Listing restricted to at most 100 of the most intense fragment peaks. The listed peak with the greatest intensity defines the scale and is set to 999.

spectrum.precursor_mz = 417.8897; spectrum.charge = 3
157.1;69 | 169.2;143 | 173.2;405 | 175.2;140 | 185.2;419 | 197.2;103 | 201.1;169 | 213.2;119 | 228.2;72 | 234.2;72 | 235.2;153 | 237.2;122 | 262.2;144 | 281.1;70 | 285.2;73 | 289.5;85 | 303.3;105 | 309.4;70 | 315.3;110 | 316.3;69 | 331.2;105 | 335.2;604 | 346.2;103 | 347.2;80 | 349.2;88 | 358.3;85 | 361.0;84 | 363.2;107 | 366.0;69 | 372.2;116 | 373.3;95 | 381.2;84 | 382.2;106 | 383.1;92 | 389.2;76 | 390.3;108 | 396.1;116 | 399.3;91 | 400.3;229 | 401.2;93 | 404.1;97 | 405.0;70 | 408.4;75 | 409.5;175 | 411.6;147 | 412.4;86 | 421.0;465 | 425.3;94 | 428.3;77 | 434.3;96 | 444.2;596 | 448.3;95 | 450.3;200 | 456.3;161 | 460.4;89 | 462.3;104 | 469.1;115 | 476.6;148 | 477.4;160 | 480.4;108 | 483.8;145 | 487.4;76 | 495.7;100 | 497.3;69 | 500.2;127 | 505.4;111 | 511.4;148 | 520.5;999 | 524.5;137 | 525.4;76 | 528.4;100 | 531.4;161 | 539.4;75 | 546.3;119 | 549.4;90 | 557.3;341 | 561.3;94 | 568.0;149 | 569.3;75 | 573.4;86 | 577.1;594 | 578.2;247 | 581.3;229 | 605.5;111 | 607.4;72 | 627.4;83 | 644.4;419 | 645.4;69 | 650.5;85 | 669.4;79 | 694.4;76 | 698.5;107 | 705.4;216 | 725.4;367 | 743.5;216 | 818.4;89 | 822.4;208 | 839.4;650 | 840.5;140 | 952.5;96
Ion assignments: 175.2 = y1, 335.2 = y2, 725.4 = y5, 363.2 = y5(2+), 839.4 = y6, 952.5 = y7, 520.5 = y8(2+), 577.1 = y9(2+), 213.2 = b2, 539.4 = b9(2+), 157.1 = y1-H2O, 561.3 = y4-NH3, 185.2 = a2, 450.3 = y3 or b8-H2O(2+), 840.5 = y6 iso1
Sequences that fit:
* VLSLNFKDC[+57.0215]R, secure, 99%
Molecular formula: C54H90N16O16S
Calculated mass: 1250.6441 Da
Precursor error: +2.5 ppm
Taxon: Pogona vitticeps
Measured neutral mass: 1250.647 Da
Residues whose order the peaks leave open: F6-D8

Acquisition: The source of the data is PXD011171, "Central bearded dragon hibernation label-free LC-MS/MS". Sample source (organism): Pogona vitticeps. The study profiles transcriptome and proteome changes across the hibernation season in a reptile, the central bearded dragon. Brain, heart and skeletal muscle were taken from three male animals per time point; proteomics compared late hibernation with 2 months post-arousal using label-free quantification. Digestion protease: trypsin. Instrument used: Orbitrap Fusion Lumos. Fragment tolerance: 0.5 m/z.